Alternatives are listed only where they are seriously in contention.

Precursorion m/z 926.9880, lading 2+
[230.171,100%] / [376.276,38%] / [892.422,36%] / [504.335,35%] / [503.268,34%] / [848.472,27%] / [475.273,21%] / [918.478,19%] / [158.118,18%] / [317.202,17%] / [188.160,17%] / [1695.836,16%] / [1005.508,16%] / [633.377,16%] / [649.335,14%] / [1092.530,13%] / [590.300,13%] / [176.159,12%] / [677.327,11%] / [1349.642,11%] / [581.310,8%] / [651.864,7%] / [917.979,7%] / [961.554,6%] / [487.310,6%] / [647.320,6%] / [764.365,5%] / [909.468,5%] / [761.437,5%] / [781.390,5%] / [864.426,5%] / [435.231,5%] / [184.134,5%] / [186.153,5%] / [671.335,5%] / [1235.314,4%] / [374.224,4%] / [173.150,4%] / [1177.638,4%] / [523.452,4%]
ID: [+229.1629]-SGESSSQLSQEQK[+229.1629]
Confidence: 99%
Theoretical neutral mass: 1851.9580 Da
Precursor error: +1.9 ppm
Cleavages seen: 12 of 12
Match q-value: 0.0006
Protein: Protein phosphatase 1 regulatory subunit 21 (Ppp1r21, Q3TDD9)
Residues: 93-105
Annotation: {"230.171": "intact tag", "317.202": "b1", "374.224": "b2", "376.276": "y1", "475.273": "a3", "487.310": "y2-NH3", "503.268": "b3", "504.335": "y2", "590.300": "b4", "633.377": "y3", "649.335": "a5", "677.327": "b5", "761.437": "y4", "764.365": "b6", "848.472": "y5", "864.426": "a7", "892.422": "b7", "917.979": "p-H2O++", "918.478": "p-NH3++", "961.554": "y6", "1005.508": "b8", "1092.530": "b9", "1349.642": "b11"}

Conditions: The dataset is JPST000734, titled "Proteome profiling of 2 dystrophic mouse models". The sample comes from Mus musculus. Experimental condition: strain: C57BL/6 background; material: tibialis anterior muscle; health: mixed: healthy and Duchenne muscular dystrophy models; time: 16 weeks of age; multiplexed genotypes: wild type, mdx, mdx52 (3 mice each); fraction: IEF fraction 48. Digested with trypsin. MS2 spectra: HCD, acquired on Q Exactive.